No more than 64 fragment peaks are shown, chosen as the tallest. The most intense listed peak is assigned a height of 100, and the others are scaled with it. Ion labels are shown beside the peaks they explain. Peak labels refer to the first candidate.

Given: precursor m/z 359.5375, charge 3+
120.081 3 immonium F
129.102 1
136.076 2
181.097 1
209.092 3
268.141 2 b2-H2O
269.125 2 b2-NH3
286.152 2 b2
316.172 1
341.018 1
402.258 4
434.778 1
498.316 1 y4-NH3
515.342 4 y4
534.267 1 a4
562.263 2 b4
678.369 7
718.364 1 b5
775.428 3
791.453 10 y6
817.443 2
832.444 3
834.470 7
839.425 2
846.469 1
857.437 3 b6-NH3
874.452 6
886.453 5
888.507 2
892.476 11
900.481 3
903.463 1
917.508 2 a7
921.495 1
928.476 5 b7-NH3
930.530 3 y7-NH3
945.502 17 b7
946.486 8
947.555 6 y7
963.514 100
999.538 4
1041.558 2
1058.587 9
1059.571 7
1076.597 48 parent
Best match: ERFERRAL
Estimated confidence: firm
Precursor mass error: +1.8 ppm | Bond coverage: 5 of 7 | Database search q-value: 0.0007 | Protein match: Protein phosphatase 1 regulatory subunit 12C (PPP1R12C, Q9BZL4) | Position in protein: 735-742

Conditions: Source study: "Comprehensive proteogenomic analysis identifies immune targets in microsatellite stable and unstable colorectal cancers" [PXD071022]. In terms of species, the sample is from Homo sapiens. Experimental condition: material: primary tumor tissue (colon); clinical group: colorectal adenocarcinoma; extract: HLA class I peptides (W6/32 immunoprecipitation). Digestion protocol: none (no protease). Source instrument: Orbitrap Ascend.